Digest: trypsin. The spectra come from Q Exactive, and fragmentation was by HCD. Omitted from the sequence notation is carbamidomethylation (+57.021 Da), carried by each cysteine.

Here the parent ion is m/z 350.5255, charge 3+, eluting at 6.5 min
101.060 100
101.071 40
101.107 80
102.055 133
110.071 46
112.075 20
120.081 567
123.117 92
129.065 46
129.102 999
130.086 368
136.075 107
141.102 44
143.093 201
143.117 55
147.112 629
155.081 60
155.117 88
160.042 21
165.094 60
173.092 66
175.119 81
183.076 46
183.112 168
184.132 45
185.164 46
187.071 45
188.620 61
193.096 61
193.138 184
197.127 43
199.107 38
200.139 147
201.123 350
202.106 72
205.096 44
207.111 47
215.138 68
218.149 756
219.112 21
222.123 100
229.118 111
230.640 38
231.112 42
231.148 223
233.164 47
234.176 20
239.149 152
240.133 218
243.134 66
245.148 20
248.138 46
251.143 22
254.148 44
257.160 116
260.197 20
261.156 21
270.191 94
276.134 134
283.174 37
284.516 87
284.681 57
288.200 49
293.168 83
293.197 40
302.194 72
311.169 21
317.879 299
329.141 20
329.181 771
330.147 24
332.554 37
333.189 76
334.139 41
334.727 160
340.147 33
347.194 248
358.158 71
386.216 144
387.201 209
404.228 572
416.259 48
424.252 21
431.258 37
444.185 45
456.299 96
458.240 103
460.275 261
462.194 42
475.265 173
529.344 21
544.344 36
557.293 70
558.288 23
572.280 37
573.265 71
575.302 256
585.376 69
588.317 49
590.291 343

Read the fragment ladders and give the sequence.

For the precursor at m/z 350.5255 in charge state 3+, the neutral mass is 1048.555 Da.

Reading the y ions from the C-terminus, with water plus a proton (19.018) as the start:
y1 147.112: +128.094 = K
y2 218.149: +71.037 = A
y3 347.194: +129.045 = E
y4 460.275: +113.081 = L/I
y5 575.302: +115.027 = D
From the end of the y ladder to the whole peptide (MH+): 474.26 = a gap of unknown composition

Stepping through the b ions from the N-terminus, beginning from a proton (1.007):
b2 257.160: +256.153 = a gap (could be K + Q, in either order)
b3 404.228: +147.068 = F
b4 475.265: +71.037 = A
b5 590.291: +115.026 = D

These steps get as far as {256.153}FADLEAK, leaving the gaps open. I and L are not distinguished.

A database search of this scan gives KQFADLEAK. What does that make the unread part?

256.153: KQ, 256.154 by calculation
Calculated mass 1048.555 Da; observed 1048.555 Da.

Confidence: 99%
Peak identities:
ion	m/z
y1-H2O	129.102
y3-H2O	329.181
y2	218.149
y1	147.112
b3	404.228
b2-H2O++	120.081
y1-NH3	130.086
y2-NH3	201.123
b5	590.291
y4	460.275
y5	575.302
y3	347.194
b2-NH3	240.133
b3-NH3	387.201
b4	475.265
b2-H2O	239.149
y2-H2O	200.139
b3-H2O	386.216
int. QF	276.134
imm(E)	102.055
b2	257.160
int. DL	229.118
b4-NH3	458.240
a1	101.107
int. DLE	358.158
b5-NH3	573.265
y5-H2O	557.293
int. LE-CO	215.138
int. LE	243.134
y3-H2O++	165.094
int. QF-CO	248.138
int. AD	187.071
int. QFAD	462.194
int. FAD	334.139
imm(Q)	101.071
y4++	230.640
b5-H2O	572.280
int. DLE-H2O	340.147
int. FA	219.112